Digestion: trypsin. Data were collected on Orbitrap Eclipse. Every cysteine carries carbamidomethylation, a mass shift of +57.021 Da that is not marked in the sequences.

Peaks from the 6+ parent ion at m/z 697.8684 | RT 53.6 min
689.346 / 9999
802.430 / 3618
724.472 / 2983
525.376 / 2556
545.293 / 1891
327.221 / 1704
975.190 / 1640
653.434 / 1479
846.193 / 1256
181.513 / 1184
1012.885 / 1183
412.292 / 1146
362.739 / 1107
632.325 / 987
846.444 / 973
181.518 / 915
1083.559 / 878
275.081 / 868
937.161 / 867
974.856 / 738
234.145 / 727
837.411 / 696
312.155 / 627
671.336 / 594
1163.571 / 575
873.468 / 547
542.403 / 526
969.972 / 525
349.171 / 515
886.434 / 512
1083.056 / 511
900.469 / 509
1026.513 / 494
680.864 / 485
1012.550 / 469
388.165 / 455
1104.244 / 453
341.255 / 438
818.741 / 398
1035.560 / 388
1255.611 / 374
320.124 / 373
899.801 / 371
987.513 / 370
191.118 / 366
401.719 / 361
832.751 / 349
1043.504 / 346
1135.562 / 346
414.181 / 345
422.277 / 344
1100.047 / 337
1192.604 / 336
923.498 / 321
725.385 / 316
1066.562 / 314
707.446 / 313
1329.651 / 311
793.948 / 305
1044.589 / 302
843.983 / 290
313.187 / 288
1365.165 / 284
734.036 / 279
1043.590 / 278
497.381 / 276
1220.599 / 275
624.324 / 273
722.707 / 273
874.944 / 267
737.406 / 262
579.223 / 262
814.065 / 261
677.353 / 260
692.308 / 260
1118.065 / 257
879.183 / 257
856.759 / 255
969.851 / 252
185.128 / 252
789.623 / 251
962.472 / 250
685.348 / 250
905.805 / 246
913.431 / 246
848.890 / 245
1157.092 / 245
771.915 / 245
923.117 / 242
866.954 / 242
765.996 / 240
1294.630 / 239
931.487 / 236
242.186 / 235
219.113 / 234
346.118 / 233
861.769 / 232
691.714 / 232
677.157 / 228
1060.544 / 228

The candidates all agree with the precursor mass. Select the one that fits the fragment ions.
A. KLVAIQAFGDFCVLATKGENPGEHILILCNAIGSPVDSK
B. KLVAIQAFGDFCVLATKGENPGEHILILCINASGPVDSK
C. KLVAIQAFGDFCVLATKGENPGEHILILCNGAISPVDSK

Best fit: A

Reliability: firm
Assignments:
ion	m/z
internal AI	185.128
internal AF-CO	191.118
internal AF	219.113
y2	234.145
b2	242.186
internal CN	275.081
internal PVD	312.155
internal AIQ	313.187
internal FGD	320.124
b6++	327.221
b3	341.255
internal CNA	346.118
y3	349.171
b7++	362.739
internal LCN	388.165
y8++	401.719
b4	412.292
a5	497.381
b5	525.376
y5	545.293
y6	632.325
b6	653.434
y7-H2O	671.336
y7	689.346
b7-NH3	707.446
b7	724.472
b13++	725.385
y8	802.430
b24+++	861.769
y9	873.468
b17-NH3++	923.498
b26+++	937.161
b27+++	974.856
b27+++ M+1	975.190
y10	987.513
b28+++	1012.550
b28+++ M+1	1012.885
b10	1043.590
b10 M+1	1044.589